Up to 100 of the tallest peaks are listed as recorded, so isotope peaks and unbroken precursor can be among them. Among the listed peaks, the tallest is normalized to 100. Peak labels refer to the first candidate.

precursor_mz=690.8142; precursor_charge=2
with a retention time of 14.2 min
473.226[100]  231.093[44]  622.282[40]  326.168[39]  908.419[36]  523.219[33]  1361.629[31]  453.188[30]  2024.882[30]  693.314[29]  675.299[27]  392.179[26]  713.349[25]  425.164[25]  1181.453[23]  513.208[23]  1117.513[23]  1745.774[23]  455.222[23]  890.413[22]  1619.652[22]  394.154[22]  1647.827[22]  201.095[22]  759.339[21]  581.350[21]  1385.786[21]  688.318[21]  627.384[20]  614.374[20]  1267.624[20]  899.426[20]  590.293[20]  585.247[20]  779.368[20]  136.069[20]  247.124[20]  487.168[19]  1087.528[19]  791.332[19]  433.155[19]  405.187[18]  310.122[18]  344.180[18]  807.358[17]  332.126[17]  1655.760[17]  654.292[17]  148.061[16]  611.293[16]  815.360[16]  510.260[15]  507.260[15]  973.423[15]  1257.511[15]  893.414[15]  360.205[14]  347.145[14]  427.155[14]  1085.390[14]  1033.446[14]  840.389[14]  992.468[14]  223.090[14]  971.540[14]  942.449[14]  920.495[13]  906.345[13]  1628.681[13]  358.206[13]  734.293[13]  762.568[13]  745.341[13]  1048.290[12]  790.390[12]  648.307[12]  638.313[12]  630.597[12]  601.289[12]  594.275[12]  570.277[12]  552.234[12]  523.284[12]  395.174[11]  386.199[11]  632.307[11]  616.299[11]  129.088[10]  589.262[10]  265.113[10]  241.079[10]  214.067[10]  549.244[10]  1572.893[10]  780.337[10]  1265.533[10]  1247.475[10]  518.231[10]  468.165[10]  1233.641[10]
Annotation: 148.061 = y1 +E | 247.124 = y2 +V | 473.226 = y4 +PE | 601.289 = y5 +Q | 688.318 = y6 +S | 759.339 = y7 +A | 231.093 = b2 +TE | 394.154 = b3 +Y | 523.219 = b4 +E | 622.282 = b5 +V | 693.314 = b6 +A | 780.337 = b7 +S | 908.419 = b8 +Q | 455.222 = y4-H2O | 840.389 = y8-H2O | 675.299 = b6-H2O | 890.413 = b8-H2O | 1117.513 = b10-NH3 | 594.275 = a5 | 326.168 = int. PEV | 386.199 = int. VASQ | 392.179 = int. YEV
Best match: TEYEVASQPEVE
ID confidence: 99%
Other possibilities: none
Calculated mass: 1379.6093 Da | Precursor error: +3.3 ppm | Bonds covered: 9 of 11 | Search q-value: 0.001 | Protein: Y+L amino acid transporter 1 (SLC7A7, Q9UM01) | Position in protein: 5-16 | Order taken from the database: T1-E2, P9-E10

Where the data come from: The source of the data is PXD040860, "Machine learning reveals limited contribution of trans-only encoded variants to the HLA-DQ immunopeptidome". In terms of species, the sample is from Homo sapiens. These peptides were analyzed without prior protease digestion. The mass spectrometer used for acquisition was TripleTOF 5600.